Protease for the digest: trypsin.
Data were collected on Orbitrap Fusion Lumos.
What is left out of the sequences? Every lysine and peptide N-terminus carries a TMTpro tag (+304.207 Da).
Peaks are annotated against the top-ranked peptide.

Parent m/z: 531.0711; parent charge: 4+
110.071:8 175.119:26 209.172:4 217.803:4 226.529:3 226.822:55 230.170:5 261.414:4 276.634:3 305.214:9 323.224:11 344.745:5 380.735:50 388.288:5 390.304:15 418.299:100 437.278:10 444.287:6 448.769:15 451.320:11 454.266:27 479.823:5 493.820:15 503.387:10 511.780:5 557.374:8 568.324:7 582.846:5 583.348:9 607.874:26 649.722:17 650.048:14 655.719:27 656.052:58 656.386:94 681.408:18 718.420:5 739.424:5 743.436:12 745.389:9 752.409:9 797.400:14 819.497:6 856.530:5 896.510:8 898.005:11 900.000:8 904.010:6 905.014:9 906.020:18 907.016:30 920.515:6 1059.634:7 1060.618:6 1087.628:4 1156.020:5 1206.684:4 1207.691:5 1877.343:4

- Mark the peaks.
  y(1) (175.119), y(5)^2 (454.266), y(6)^2 (511.780), y(7)^2 (568.324), y(9)^2 (681.408), b(3)^2 (323.224), b(4)^2 (380.735), b(5)^2 (437.278), b(6)^2 (493.820), b(8)^2 (607.874), b(12)^3 (649.722), b(2)-17 (557.374), b(4)-17 (743.436), b(9)-17^2 (656.386), intact tag (305.214)

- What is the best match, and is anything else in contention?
  * RLADLLLDNKADR | confident

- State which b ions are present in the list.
  b3, b4, b5, b6, b8 and b12.